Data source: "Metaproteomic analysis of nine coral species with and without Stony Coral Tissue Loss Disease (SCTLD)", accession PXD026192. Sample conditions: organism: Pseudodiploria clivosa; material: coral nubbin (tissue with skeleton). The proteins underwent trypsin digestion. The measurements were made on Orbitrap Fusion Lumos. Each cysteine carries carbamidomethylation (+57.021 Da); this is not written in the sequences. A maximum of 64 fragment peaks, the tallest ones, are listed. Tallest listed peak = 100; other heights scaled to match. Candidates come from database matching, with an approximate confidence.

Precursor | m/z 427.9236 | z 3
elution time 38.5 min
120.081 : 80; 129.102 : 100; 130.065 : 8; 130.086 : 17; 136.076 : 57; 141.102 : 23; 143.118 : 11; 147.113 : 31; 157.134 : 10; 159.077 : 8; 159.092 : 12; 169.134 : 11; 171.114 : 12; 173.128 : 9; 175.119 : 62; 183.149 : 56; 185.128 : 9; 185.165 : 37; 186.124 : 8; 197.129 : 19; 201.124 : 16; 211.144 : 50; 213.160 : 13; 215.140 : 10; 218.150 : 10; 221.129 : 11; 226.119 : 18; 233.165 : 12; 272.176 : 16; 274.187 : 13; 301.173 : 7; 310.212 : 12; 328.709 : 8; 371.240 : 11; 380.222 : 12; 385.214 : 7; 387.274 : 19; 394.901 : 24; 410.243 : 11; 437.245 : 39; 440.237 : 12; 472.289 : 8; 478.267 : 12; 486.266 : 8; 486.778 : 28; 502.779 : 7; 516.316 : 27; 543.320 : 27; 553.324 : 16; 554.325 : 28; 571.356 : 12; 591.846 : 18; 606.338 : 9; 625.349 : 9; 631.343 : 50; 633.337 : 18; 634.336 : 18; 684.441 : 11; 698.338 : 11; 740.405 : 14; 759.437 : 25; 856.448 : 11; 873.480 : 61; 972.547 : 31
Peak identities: 175.12 = y1, 274.19 = y2, 387.27 = y3, 516.32 = y4, 631.34 = y5, 759.44 = y6, 380.22 = y6^2+, 873.48 = y7, 437.25 = y7^2+, 972.55 = y8, 486.78 = y8^2+, 543.32 = y9^2+, 591.85 = y10^2+, 394.90 = y10^3+, 197.13 = b2, 310.21 = b3, 554.33 = b10^2+, 856.45 = y7-NH3, 478.27 = y8-NH3^2+, 169.13 = a2
Call: VPLVNKDELVR
Assignment confidence: 99%
Mods: none; Formula: C57H100N16O17; Theoretical neutral mass: 1280.7452 Da; Error: +2.9 ppm; Explained intensity: 39%; Bond coverage: 10 of 10; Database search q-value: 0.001